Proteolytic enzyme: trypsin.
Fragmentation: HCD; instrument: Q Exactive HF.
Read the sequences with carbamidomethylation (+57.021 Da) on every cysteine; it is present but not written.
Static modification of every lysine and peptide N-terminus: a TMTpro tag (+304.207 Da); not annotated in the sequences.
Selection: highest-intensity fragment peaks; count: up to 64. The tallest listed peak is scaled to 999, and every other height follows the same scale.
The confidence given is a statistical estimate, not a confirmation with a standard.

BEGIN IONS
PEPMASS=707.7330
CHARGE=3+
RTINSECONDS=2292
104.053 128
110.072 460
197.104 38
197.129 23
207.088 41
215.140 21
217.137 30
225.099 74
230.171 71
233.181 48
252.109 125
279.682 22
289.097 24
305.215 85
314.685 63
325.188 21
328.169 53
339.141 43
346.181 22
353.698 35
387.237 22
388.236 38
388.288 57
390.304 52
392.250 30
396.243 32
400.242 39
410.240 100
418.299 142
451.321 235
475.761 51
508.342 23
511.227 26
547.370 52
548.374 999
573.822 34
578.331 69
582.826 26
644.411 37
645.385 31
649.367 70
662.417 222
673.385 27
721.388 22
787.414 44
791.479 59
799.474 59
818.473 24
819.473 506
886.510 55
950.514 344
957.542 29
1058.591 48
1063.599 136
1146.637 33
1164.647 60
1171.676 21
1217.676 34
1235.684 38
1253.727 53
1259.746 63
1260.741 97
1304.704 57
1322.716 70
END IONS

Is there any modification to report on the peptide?
No, there is none to report.

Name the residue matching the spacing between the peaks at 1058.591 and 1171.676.
The observed gap, 113.085, agrees with the residue mass of leucine or isoleucine (L/I), 113.084.

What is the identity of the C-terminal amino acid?
Lysine (K).

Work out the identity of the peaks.
y(2) (548.37) | b(5) (819.47) | immonium H (110.07) | b(6) (950.51) | y(1) (451.32) | y(3) (662.42) | b(1) (418.30) | b(7) (1063.60) | immonium M (104.05) | int HN (252.11) | cleaved tag (305.22) | int SH (225.10) | b(3) (649.37) | b(10) (1322.72) | b(2) (578.33) | b(8) (1164.65) | y(4) (799.47) | a(5) (791.48) | b(10)-H2O (1304.70) | y(5) (886.51) | int MIT-H2O (328.17) | a(1) (390.30) | y(7) (1058.59) | b(12)++ (787.41) | int SHN (339.14) | int SH-H2O (207.09) | y(4)++ (400.24) | int SH-CO (197.10) | b(9) (1235.68) | y(3)-H2O (644.41) | b(9)-H2O (1217.68) | b(8)-H2O (1146.64) | y(3)-NH3 (645.39) | y(6) (957.54) | int CAG (289.10) | int IT-H2O (197.13) | int MIT (346.18) | b(11)-H2O++ (721.39) | int IT (215.14) | y(8) (1171.68)

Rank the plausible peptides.
LCAGIMITASHNPK - confident

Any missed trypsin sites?
No.

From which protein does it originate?
Phosphopentomutase (PGM2, Q96G03), residues 156 to 169.

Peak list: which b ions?
b1, b2, b3, b5, b6, b7, b8, b9, b10 and b12.